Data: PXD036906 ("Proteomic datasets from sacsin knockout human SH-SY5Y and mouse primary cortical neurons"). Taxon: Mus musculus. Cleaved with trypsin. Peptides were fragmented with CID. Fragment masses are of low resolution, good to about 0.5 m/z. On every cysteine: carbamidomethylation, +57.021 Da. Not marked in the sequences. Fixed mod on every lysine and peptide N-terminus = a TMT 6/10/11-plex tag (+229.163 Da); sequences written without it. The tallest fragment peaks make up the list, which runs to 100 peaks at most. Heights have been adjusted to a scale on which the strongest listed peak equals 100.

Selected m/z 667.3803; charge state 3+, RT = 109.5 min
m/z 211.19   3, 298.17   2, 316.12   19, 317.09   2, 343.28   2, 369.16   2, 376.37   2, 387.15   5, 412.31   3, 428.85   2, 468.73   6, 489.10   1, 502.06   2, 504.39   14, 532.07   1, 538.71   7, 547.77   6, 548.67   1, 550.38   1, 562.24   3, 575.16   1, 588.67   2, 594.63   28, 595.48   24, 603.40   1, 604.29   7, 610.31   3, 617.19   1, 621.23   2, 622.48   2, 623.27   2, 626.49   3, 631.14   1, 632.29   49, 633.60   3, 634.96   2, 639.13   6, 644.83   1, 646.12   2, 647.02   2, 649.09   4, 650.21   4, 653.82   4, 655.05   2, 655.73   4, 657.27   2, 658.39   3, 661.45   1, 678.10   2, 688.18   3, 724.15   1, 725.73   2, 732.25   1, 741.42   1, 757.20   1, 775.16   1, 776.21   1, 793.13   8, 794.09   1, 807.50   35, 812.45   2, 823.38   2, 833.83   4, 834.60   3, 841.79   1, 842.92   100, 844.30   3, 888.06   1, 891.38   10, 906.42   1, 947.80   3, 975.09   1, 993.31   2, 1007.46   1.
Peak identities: 316.12 y(3) +PLS | 387.15 y(4) +A | 793.13 y(7) +ENY | 993.31 y(9) +SL | 504.39 b(8)++ | 547.77 b(9)++ +S | 604.29 b(10)++ +L | 807.50 b(13)++ +ENY | 842.92 b(14)++ +A | 891.38 b(15)++ +P | 794.09 y(7) iso1
Possible sequences:
* LPNGLVIASLENYAPLS: highly likely
Monoisotopic mass: 1999.1193 Da; Error: -0.1 ppm; Explained intensity: 47%; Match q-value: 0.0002; Protein's organism: Mus musculus; Measured neutral mass: 1999.119 Da